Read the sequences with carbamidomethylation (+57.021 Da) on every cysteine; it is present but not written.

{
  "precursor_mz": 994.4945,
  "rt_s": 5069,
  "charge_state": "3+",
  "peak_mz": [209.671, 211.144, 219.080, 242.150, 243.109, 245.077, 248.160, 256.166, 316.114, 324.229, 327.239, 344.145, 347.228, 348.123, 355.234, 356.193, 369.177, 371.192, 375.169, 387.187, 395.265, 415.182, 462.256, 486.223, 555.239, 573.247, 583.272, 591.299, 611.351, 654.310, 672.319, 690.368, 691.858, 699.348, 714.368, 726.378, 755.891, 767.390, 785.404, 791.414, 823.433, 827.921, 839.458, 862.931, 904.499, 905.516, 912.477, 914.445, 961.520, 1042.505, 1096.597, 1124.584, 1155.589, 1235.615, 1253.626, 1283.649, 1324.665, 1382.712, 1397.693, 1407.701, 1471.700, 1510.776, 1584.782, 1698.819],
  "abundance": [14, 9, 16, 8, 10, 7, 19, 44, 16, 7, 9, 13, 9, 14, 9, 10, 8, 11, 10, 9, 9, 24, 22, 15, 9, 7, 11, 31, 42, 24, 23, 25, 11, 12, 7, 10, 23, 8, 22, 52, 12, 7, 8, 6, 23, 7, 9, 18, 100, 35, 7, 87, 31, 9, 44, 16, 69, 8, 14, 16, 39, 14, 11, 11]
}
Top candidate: AN(deam)EVASVIEQIQNLM(ox)AEYGLTVEDVTK
How sure: 0.95
Modified residues: deamidation on N2 and oxidation on M15 | Elemental formula: C128H209N31O48S | Calculated mass: 2980.4587 Da | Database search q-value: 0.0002 | Observed mass: 2980.462 Da | Order not fixed by the main ion series: A1-E3, T26-K27
Annotation: 248.160 y2; 347.228 y3; 462.256 y4; 591.299 y5; 690.368 y6; 791.414 y7; 904.499 y8; 961.520 y9; 1124.584 y10; 1253.626 y11; 1324.665 y12; 1471.700 y13; 1584.782 y14; 1698.819 y15; 316.114 b3; 415.182 b4; 486.223 b5; 573.247 b6; 672.319 b7; 785.404 b8; 914.445 b9; 1042.505 b10; 1155.589 b11; 1283.649 b12; 1397.693 b13; 1510.776 b14; 1235.615 y11-H2O; 1407.701 y13-CH4SO; 555.239 b6-H2O; 654.310 b7-H2O; 767.390 b8-H2O; 387.187 a4; 219.080 internal M(ox)A; 242.150 internal QI; 243.109 internal QN; 245.077 internal N(deam)E; 344.145 internal N(deam)EV; 348.123 internal M(ox)AE; 356.193 internal IQN; 371.192 internal IEQ; 375.169 internal NLM(ox)

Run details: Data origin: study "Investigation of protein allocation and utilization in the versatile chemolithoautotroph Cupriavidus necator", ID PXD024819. The sample was prepared from Cupriavidus necator H16. Recorded for this sample: strain: H16 (DSM 428); genome: GCA_000009285.2; material: whole cells; setting: chemostat steady state; medium: minimal medium, ammonium limitation (fructose carbon source); dilution rate: 0.25 per hour. Protein cleavage by trypsin. Instrument and fragmentation method: Q Exactive HF, HCD.